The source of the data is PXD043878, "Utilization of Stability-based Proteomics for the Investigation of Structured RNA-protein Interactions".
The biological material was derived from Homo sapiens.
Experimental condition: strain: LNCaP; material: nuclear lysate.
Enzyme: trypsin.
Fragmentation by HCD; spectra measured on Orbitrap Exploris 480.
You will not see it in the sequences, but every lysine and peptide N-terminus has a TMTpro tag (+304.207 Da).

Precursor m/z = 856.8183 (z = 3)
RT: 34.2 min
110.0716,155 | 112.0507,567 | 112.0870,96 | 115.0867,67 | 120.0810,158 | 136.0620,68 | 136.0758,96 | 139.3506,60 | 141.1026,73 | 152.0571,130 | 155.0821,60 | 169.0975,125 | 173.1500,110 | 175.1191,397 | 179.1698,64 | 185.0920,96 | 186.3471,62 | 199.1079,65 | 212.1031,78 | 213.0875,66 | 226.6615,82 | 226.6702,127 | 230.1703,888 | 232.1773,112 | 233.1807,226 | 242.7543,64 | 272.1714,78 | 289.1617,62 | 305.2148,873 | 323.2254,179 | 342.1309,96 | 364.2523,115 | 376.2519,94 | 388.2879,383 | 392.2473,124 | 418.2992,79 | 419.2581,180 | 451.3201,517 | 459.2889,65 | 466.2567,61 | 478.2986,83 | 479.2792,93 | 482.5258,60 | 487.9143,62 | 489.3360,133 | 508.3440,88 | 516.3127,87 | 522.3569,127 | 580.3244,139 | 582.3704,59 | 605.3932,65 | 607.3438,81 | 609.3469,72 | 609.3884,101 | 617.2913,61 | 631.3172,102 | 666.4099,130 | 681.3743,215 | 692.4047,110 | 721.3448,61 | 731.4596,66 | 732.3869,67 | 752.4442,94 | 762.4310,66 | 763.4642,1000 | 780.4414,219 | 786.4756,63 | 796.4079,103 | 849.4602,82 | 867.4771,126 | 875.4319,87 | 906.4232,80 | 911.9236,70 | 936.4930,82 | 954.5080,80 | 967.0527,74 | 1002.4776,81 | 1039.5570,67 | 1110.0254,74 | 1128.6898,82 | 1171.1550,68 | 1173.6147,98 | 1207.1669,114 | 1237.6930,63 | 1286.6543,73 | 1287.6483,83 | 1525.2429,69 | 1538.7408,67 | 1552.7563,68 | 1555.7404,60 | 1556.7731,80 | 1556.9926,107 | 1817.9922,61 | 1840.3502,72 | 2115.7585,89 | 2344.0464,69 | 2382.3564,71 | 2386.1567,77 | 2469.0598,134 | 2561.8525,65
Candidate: SSTTVSSFANSKPGSAK (prob. 0.99)
Molecular formula: C93[13C]21H189N23[15N]6O36
Mass error: -1.8 ppm
Protein: Cullin-4B (CUL4B, Q13620)
Location: 179-195
Neutral mass: 2567.433 Da
Order not shown by the fragments: F8-N10, S11-K12
Fragment assignments:
120.0810 → imm F
305.2148 → whole tag
364.2523 → a1
392.2473 → b1
451.3201 → y1
479.2792 → b2
522.3569 → y2
580.3244 → b3
609.3884 → y3
666.4099 → y4
681.3743 → b4
752.4442 → a5
762.4310 → b5-H2O
763.4642 → y5
780.4414 → b5
849.4602 → b6-H2O
867.4771 → b6
936.4930 → b7-H2O
954.5080 → b7
1286.6543 → b10
1287.6483 → b10 13C